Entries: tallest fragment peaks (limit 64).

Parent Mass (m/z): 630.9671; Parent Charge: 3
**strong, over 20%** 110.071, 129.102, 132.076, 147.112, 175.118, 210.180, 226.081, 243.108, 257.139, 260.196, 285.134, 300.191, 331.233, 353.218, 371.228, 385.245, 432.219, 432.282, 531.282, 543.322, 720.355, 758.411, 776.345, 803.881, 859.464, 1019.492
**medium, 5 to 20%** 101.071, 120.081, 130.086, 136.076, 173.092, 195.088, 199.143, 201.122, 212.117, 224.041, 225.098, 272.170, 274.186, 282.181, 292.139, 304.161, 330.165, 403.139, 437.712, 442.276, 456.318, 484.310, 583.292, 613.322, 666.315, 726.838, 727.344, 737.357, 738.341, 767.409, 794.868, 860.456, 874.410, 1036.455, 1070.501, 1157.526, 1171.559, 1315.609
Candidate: HFPGHGSTSTDSHTGLPR [very strong]
Matched intensity: 33%
Backbone bonds with an ion: 10 of 17
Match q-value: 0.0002
Stretches of unproven order: H1-F2, P3-G4, G6-S7, S9-D11, S12-H13, G15-L16
Peak annotations:
immonium H	110.071
immonium F	120.081
y1+	175.118
a2+	257.139
y2+	272.170
b2+	285.134
PGH internal	292.139
y4+	442.276
y5+	543.322
y14++	726.838
y14++ M+1	727.344
y7+	767.409
y16-H2O++	794.868
y16++	803.881
y10+	1070.501
y11+	1171.559
y13+	1315.609

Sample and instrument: Digestion protease: trypsin. Which instrument? Q Exactive HF.